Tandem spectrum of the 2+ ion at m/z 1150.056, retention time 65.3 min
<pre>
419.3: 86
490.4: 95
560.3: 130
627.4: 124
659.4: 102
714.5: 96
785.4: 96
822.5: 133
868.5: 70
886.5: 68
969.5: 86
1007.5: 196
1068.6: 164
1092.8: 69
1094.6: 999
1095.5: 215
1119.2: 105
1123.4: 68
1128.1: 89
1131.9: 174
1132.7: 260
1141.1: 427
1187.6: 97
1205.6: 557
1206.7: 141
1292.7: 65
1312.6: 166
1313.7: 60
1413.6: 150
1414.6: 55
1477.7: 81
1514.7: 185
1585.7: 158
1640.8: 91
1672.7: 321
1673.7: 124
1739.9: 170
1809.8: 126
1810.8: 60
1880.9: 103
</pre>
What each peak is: {"y6": 560.3, "y7 +V": 659.4, "y8 +Y": 822.5, "y10 +GQ": 1007.5, "y11 +S": 1094.6, "y12 +W(+31.99)": 1312.6, "y13 +T": 1413.6, "y14 +T": 1514.7, "y15 +A": 1585.7, "y16 +S": 1672.7, "y17 +H": 1809.8, "y18 +A": 1880.9, "b1 +(+304.21)-N": 419.3, "b2 +A": 490.4, "b3 +H": 627.4, "b4 +S": 714.5, "b5 +A": 785.4, "b6 +T": 886.5, "b8 +TW(+31.99)": 1205.6, "b9 +S": 1292.7, "b11 +GQ": 1477.7, "b12 +Y": 1640.8, "b13 +V": 1739.9, "b6-H2O": 868.5, "b7-H2O": 969.5, "b8-H2O": 1187.6, "prec-H2O++": 1141.1, "y11 M+1": 1095.5, "b8 M+1": 1206.7, "y12 M+1": 1313.7, "y13 M+1": 1414.6, "y16 M+1": 1673.7, "y17 M+1": 1810.8}
Sequence: (+304.21)-NAHSATTW(+31.99)SGQYVGGAEAR, probability 90%
Chemical formula: C91[13C]7H148N28[15N]2O34
Calculated mass: 2298.0950 Da
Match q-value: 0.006
Source protein: Streptavidin (P22629)
Position in protein: 109-127
Organism: Streptomyces avidinii

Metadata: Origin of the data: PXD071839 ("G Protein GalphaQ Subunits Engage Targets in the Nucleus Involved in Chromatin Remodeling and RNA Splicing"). Species sampled: Homo sapiens. The protease used was trypsin. Instrument: Orbitrap Fusion, CID. Expect fragment mass errors of up to 0.5 m/z.